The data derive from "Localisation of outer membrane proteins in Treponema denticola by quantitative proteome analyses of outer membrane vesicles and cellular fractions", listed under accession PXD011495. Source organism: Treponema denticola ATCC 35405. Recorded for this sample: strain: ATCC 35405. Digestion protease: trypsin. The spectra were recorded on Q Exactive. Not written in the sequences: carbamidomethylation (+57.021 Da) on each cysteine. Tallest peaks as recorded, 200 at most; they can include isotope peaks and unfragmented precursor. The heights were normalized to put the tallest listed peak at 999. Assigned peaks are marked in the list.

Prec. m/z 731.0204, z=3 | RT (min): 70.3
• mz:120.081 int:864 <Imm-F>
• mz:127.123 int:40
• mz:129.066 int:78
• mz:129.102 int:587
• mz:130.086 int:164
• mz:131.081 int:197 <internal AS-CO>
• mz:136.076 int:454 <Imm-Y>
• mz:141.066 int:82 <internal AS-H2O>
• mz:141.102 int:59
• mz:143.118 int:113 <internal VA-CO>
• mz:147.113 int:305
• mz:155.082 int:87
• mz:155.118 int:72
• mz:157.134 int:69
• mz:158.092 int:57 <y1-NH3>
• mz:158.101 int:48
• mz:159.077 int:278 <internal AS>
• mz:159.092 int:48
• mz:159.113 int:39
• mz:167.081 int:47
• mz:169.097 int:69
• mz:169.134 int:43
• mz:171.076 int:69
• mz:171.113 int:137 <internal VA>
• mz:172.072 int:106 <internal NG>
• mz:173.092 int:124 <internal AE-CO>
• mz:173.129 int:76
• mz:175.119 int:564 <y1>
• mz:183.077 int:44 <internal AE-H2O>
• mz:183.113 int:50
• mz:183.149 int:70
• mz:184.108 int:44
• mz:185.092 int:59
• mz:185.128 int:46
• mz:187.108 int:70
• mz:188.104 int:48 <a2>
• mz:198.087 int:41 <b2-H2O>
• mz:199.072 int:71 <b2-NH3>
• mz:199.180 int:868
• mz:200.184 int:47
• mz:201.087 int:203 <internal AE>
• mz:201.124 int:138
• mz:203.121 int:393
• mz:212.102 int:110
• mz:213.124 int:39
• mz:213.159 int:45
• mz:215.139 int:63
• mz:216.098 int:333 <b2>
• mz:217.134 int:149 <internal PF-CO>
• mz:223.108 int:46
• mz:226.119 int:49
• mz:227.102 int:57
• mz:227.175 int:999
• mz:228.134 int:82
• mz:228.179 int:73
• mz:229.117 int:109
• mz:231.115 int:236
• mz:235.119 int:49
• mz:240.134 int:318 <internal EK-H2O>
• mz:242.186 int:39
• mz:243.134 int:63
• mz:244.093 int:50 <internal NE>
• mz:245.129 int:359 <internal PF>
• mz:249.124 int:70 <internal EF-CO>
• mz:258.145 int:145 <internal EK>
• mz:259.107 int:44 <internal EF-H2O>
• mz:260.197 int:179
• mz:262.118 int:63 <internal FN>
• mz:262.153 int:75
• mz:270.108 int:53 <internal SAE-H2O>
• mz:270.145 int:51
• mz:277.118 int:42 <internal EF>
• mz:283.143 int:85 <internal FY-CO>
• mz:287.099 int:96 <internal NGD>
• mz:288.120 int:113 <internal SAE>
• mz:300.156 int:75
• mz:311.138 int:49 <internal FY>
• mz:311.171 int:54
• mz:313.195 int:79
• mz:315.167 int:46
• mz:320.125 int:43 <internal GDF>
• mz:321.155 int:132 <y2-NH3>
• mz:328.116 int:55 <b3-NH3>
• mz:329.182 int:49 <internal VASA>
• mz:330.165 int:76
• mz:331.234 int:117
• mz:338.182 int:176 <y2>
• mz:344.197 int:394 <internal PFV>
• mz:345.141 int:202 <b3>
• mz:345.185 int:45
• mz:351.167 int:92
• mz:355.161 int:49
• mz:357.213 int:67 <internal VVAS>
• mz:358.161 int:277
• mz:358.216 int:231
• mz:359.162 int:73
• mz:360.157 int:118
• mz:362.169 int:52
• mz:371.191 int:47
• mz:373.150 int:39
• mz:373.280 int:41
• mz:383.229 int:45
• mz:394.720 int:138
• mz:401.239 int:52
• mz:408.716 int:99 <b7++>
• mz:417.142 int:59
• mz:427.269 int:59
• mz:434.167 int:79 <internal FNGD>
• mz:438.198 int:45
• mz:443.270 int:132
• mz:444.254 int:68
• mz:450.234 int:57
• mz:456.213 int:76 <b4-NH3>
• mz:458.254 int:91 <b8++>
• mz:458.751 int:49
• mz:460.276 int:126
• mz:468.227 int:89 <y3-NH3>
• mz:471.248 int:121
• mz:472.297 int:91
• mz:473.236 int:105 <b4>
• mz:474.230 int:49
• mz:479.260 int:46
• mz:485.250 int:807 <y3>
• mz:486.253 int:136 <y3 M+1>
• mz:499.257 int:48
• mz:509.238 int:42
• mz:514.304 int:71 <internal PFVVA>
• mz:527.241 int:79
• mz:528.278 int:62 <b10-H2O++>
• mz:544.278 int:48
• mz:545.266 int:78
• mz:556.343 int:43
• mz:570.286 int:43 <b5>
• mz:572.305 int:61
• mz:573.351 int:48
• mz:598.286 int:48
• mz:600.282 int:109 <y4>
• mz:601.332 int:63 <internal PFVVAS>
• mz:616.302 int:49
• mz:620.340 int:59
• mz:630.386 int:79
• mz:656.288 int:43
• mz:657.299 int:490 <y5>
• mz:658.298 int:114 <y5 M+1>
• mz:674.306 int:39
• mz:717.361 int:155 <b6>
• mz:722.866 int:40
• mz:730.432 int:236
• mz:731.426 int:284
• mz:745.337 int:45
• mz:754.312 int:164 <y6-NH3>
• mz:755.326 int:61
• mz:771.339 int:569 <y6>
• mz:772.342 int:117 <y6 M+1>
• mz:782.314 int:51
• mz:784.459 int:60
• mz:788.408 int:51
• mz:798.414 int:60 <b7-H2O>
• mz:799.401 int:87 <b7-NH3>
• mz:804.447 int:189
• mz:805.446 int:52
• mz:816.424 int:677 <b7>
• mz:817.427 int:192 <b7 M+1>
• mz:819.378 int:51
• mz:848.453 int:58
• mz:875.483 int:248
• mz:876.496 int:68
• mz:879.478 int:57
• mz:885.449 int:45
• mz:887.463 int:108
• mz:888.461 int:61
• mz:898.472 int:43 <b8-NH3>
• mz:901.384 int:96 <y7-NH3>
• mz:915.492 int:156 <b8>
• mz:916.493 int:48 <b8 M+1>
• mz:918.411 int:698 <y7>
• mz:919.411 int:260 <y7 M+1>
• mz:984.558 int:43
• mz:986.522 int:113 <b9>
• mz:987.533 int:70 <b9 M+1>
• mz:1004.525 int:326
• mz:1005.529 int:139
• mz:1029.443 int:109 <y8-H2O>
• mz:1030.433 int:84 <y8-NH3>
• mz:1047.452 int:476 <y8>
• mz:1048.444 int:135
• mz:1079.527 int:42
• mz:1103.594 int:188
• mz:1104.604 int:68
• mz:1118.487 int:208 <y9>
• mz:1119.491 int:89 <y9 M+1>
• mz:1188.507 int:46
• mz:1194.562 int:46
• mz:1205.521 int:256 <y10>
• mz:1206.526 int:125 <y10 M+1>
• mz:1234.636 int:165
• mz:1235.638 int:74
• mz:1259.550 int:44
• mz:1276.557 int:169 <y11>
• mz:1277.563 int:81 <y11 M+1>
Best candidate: TNEKPFVVASAEFNGDFYR 99%
Formula: C100H143N25O31
Precursor mass error: +0.5 ppm
Explained intensity: 53%
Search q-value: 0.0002
Order not fixed by the main ion series: T1-N2
Probably mixed in: LIMVEASSGIEAIK, 2+, precursor 730.90. Ions: y1 147.113, b2 227.175, y2 260.197, y3 331.234, b3 358.216, y4 460.276, y6 630.386, y8 804.447, y9 875.483, y10 1004.525, y11 1103.594, y12 1234.636